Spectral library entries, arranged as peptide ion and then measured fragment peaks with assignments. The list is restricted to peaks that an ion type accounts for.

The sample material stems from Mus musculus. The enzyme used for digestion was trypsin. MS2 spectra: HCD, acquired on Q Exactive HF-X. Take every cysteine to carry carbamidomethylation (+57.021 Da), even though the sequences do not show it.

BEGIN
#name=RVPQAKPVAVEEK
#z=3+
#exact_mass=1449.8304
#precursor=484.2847
                  mz    RelativeIntensity                  ion
              102.06                   81           E immonium
              129.10                  999               y1-H2O
              130.09                  167               y1-NH3
              147.11                  231                   y1
              203.10                   76                 y3²⁺
              256.18                   67                   b2
              258.14                  133               y2-H2O
              276.16                  115                   y2
              386.21                  148                 y7²⁺
              481.29                  106                   b4
              524.33                  148                   a5
              535.30                   56               b5-NH3
              552.33                  304                   b5
              575.30                   93                   y5
              680.42                  144                   b6
              771.43                  381                   y7
END
Probability: 0.99

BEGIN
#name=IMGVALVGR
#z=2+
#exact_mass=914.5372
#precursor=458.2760
                  mz    RelativeIntensity                  ion
              104.05                  100           M immonium
              158.09                   67               y1-NH3
              175.12                  237                   y1
              217.14                  668                   a2
              232.14                   36                   y2
              245.13                  161                   b2
              288.14                   43         internal-MGV
              302.15                  143                   b3
              331.21                   57                   y3
              444.29                   85                   y4
              515.33                  358                   y5
              614.40                   65                   y6
              671.42                  999                   y7
              802.46                  280                   y8
END
Probability: 0.99

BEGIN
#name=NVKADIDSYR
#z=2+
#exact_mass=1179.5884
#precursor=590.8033
                  mz    RelativeIntensity                  ion
              136.08                   72           Y immonium
              175.12                  162                   y1
              186.12                  999                   a2
              214.12                  215                   b2
              228.17                   36          internal-VK
              315.17                   38         internal-KAD
              325.19                   35               b3-NH3
              395.24                   32               b4-H2O
              396.23                   42               b4-NH3
              413.25                   95                   b4
              425.21                  279                   y3
              475.73                   92             y8-NH3²⁺
              484.25                  734                 y8²⁺
              533.78                   94                 y9²⁺
              540.24                   78                   y4
              582.29                  253              p-NH3²⁺
              653.33                  242                   y5
              756.39                   43                   b7
              768.35                  359                   y6
              821.39                   32               y7-H2O
              839.39                  929                   y7
              967.49                  633                   y8
END
Probability: 0.99